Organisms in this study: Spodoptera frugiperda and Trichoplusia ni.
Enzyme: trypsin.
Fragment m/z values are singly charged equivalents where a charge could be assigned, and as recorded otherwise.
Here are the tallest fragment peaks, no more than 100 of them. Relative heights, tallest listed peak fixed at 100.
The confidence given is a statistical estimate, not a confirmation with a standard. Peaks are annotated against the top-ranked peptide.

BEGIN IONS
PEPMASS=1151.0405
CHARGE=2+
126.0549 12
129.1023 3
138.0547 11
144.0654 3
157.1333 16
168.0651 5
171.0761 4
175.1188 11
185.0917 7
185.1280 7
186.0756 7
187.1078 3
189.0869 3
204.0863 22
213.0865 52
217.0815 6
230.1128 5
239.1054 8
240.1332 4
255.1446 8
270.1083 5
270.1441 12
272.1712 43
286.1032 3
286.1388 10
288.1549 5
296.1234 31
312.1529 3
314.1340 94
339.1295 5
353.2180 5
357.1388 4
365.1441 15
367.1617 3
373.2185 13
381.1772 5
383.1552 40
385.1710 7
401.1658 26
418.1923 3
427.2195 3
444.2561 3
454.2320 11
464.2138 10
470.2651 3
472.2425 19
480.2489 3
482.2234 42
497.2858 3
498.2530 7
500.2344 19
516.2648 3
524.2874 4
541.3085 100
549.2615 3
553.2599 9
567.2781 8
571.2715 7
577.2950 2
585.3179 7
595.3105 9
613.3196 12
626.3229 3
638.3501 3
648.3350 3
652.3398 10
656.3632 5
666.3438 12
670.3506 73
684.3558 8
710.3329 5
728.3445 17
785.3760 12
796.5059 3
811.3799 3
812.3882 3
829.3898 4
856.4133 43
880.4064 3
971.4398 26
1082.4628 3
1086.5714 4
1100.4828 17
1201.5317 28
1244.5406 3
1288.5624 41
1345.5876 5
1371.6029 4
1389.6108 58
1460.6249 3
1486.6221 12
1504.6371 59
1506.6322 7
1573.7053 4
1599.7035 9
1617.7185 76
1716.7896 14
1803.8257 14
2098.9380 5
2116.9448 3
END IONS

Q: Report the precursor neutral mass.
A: With 1.00728 as the proton mass, (m/z − 1.00728) × 2 = 2300.066 Da.

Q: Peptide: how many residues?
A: Its length is 22 residues.

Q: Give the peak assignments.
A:
157.1333,a2
171.0761,internal TS-H2O
175.1188,y1
185.0917,internal PD-CO
185.1280,b2
187.1078,internal SV
189.0869,internal TS
213.0865,internal PD
217.0815,internal DT
255.1446,y2-NH3
270.1441,internal PAT
272.1712,y2
288.1549,internal TSV
296.1234,internal PDT-H2O
314.1340,internal PDT
373.2185,y3
401.1658,internal PDTS
427.2195,internal LPDT
444.2561,y4
480.2489,b5-H2O
498.2530,b5
500.2344,internal PDTSV
524.2874,y5-NH3
541.3085,y5
567.2781,b6-H2O
613.3196,internal PDTSVL
652.3398,y6-H2O
656.3632,a7
666.3438,b7-H2O
670.3506,y6
684.3558,b7
785.3760,y7
856.4133,y8
971.4398,y9
1082.4628,y10-H2O
1100.4828,y10
1201.5317,y11
1288.5624,y12
1371.6029,y13-H2O
1389.6108,y13
1486.6221,y14-H2O
1504.6371,y14
1599.7035,y15-H2O
1617.7185,y15
1716.7896,y16
1803.8257,y17
2098.9380,y20-H2O
2116.9448,y20

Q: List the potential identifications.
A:
1. ALPDTSVLDTSTEDADEPATPR	0.99

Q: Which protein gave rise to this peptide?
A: Heterogeneous nuclear ribonucleoprotein U-like protein 1 isoform X1 (LOC118276712, A0A9R0DYA4, Spodoptera frugiperda), residues 44 to 65; the same sequence is also encoded elsewhere (other genes: 1).

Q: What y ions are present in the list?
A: y1, y2, y3, y4, y5, y6, y7, y8, y9, y10, y11, y12, y13, y14, y15, y16, y17 and y20.

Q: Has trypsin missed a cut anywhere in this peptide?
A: None were missed.